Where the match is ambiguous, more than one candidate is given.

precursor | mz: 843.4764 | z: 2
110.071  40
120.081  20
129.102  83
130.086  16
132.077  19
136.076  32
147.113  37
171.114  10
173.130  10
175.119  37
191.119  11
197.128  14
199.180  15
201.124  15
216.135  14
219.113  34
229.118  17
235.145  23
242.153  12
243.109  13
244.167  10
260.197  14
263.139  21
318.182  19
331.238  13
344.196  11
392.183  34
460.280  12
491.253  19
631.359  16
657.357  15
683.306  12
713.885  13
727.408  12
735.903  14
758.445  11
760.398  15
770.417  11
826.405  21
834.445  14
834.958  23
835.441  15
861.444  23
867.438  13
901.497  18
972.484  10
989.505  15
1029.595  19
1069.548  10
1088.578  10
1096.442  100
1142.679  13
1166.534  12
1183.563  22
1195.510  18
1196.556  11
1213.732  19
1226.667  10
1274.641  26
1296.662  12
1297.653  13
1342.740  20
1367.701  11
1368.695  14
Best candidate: SKQEALKNDLVEALK [very high, 99%]
Theoretical neutral mass: 1684.9359 Da | Bonds covered: 10 of 14 | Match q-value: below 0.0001 | Taxon: Homo sapiens | Neutral mass: 1684.938 Da | Residues whose order the peaks leave open: S1-K2, N8-V11
What each peak is:
129.10 y1-H2O
130.09 y1-NH3
147.11 y1
216.14 b2
260.20 y2
331.24 y3
344.20 b3
460.28 y4
657.36 b6
713.89 b13²⁺
727.41 y13-NH3²⁺
735.90 y13²⁺
770.42 b14²⁺
834.96 precursor-NH3²⁺
901.50 y8
1029.60 y9
1142.68 y10
1213.73 y11
1226.67 b11
1342.74 y12

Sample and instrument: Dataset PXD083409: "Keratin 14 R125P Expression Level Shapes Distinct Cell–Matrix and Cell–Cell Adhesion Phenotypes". Sample organism: Homo sapiens. Experimental condition: material: integrin adhesion complexes from keratinocytes; time: 72 h culture; extract: DTBP-crosslinked integrin adhesion complex isolation, in-gel trypsin digestion. For digestion, trypsin was used. The experiment used Q Exactive HF as its mass spectrometer.